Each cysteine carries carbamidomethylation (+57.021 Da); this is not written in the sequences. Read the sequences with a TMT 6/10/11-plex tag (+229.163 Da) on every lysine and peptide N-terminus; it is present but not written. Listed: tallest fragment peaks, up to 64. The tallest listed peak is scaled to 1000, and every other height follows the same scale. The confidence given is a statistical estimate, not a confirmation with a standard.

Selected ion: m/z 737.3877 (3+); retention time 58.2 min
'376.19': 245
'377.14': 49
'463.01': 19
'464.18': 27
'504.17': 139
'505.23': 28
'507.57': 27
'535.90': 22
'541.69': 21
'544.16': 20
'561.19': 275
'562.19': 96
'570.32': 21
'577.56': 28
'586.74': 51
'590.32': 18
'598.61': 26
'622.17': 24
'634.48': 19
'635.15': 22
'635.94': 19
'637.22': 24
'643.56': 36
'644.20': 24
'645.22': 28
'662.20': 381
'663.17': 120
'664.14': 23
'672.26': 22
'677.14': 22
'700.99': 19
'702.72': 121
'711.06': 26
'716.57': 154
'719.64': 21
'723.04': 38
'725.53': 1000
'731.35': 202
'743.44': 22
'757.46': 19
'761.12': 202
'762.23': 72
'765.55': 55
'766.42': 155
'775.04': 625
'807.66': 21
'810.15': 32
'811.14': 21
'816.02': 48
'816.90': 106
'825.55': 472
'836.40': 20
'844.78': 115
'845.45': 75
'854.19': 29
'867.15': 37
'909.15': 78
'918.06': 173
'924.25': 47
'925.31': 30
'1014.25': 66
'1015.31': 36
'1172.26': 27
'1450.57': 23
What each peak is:
mz,ion
376.19,y1 +K
504.17,y2 +Q
561.19,y3 +G
662.20,y4 +T
761.12,y5 +V
924.25,y6 +Y
570.32,y8++ +TN
598.61,y9++ +G
672.26,y10++ +F
464.18,b2 +YA
622.17,b4 +SA
723.04,b5 +T
810.15,b6 +S
867.15,b7 +G
1014.25,b8 +F
507.57,b8++
1172.26,b10 +GT
586.74,b10++
725.53,b12++ +NY
775.04,b13++ +V
825.55,b14++ +T
918.06,b16++ +GQ
544.16,y3-NH3
645.22,y4-NH3
844.78,b15-H2O++
816.90,b14-NH3++ or b14-H2O++
731.35,parent-H2O+++
377.14,y1 13C
505.23,y2 13C
562.19,y3 13C
663.17,y4 13C
762.23,y5 13C
811.14,b6 13C
925.31,y6 13C
1015.31,b8 13C
Match: YASATSGFGTNYVTGQK, probability 0.99
Modifications: only the fixed ones | Cleavages seen: 14 of 16 | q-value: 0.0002 | Protein: 3-keto-steroid reductase/17-beta-hydroxysteroid dehydrogenase 7 (Hsd17b7, O88736) | Residues: 285-301 | Protein's organism: Mus musculus | Observed mass: 2209.141 Da | Stretches of unproven order: Y1-A2, S3-A4

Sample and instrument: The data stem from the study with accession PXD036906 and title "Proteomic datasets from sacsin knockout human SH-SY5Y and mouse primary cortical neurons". Derived from Mus musculus. Digest: trypsin. Spectra were acquired by CID fragmentation. Expect fragment mass errors of up to 0.5 m/z.